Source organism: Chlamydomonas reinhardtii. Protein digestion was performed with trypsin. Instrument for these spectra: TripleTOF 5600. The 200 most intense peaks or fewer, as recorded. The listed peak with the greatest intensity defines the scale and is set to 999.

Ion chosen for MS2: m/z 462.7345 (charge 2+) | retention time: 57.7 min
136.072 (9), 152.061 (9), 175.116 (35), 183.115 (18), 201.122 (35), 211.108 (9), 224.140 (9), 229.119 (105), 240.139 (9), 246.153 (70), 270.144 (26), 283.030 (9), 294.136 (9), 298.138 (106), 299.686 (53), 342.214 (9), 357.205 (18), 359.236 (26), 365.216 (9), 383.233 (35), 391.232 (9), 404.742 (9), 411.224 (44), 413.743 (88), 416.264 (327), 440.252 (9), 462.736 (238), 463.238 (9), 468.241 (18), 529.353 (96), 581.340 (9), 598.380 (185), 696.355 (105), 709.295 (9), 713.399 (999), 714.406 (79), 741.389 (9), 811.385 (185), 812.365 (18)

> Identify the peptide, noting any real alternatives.
IDS[Phospho]LGLAR
Estimated confidence: near certain, 99%

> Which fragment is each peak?
713.40 → y7-H3PO4
416.26 → y4
462.74 → prec 2+
598.38 → y6-H3PO4
811.39 → y7
298.14 → b3-H3PO4
229.12 → b2
696.36 → y6
529.35 → y5
413.74 → prec-H3PO4 2+
714.41 → y7-H3PO4 M+1
246.15 → y2
299.69 → y6-H3PO4 2+
411.22 → b4-H3PO4
175.12 → y1
201.12 → a2
359.24 → y3
357.21 → y7-H3PO4 2+
468.24 → b5-H3PO4
211.11 → b2-H2O
342.21 → y3-NH3
463.24 → prec 2+ M+1
581.34 → b6-H3PO4

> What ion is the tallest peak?
m/z 713.399 is assigned as y7-H3PO4, that is, the last 7 residues (DSLGLAR), charge 1+ after loss of phosphoric acid.